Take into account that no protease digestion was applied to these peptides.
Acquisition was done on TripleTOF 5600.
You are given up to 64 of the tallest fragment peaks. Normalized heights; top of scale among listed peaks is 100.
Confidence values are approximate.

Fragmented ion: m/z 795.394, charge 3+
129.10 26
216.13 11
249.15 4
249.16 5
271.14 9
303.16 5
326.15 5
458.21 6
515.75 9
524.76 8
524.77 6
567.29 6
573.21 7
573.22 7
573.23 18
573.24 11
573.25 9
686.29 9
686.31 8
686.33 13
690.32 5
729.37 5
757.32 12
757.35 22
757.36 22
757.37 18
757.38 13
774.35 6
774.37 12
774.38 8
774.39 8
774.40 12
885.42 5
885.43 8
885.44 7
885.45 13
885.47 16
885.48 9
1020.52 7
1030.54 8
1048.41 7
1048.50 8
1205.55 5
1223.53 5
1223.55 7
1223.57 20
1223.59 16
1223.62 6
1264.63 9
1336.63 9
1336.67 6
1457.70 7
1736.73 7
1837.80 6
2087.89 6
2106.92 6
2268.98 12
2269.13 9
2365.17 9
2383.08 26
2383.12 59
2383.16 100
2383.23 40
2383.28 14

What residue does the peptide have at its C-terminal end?
Leucine or isoleucine, i.e. L/I.

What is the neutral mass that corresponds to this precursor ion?
With 1.00728 as the proton mass, (m/z − 1.00728) × 3 = 2383.160 Da.

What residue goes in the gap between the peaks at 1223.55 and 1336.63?
The separation is 113.08, consistent with leucine or isoleucine (L/I) at residue mass 113.08.

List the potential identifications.
DDRADLAKYICDNQDTISSKL
Conf.: confident

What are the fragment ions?
ion	m/z
b4	458.21
b9-18(2+)	515.75
b9(2+)	524.76
b5	573.23
b6	686.31
b12(2+)	690.32
b7	757.35
b8	885.44
a9	1020.52
b9	1048.50
y11-18	1205.55
y11	1223.55
b11	1264.63
y12	1336.63
b15	1736.73
b16	1837.80
b19-18	2106.92
y20	2269.13

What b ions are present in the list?
b4, b5, b6, b7, b8, b9, b11, b12, b15 and b16.

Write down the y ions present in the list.
y11, y12 and y20.

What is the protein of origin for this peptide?
Albumin (ALB, P02769, Bos taurus), residues 278 to 298.

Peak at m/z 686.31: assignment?
m/z: 686.31 | Ion: b6 | Description: the first 6 residues (DDRADL), charge 1+